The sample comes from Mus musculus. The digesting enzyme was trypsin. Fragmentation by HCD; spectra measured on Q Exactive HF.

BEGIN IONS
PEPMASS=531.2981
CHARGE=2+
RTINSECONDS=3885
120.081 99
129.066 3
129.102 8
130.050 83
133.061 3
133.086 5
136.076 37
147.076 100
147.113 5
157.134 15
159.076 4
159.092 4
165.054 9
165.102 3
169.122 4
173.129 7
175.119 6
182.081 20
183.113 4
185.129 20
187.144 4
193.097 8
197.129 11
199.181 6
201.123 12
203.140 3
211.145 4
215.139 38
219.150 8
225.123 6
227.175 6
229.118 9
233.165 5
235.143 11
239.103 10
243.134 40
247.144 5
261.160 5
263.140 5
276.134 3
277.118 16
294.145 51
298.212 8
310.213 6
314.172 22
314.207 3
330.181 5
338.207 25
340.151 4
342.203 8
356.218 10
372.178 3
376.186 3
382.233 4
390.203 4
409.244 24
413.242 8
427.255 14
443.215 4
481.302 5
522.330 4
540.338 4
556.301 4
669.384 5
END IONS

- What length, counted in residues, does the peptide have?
  9 residues.

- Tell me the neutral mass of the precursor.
  1060.582 Da, where the mass equals 2 times (m/z − 1.00728).

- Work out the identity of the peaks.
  {"y1": 147.076, "imm F": 120.081, "y1-NH3": 130.050, "y2": 294.145, "b2": 243.134, "a2": 215.139, "b3-H2O": 338.207, "b4-H2O": 409.244, "internal-ALE": 314.172, "internal-LA": 185.129, "y2-NH3": 277.118, "internal-LA-CO": 157.134, "b4": 427.255, "internal-EV-CO": 201.123, "b3": 356.218, "internal-EV": 229.118, "internal-LLA": 298.212, "internal-ALEV": 413.242, "internal-VF-CO": 219.150, "internal-LEV": 342.203, "internal-LL": 227.175, "internal-LL-CO": 199.181, "b2-H2O": 225.123, "internal-VF": 247.144, "b6": 669.384, "b5": 540.338, "b5-H2O": 522.330, "y2-H2O": 276.134, "y3-NH3": 376.186, "y1-H2O": 129.066}

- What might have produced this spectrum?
  ELLALEVFQ - 99%

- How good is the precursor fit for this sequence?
  Using the theoretical m/z of 531.2975, one obtains an error of +1.1 ppm.

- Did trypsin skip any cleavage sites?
  No missed cleavages.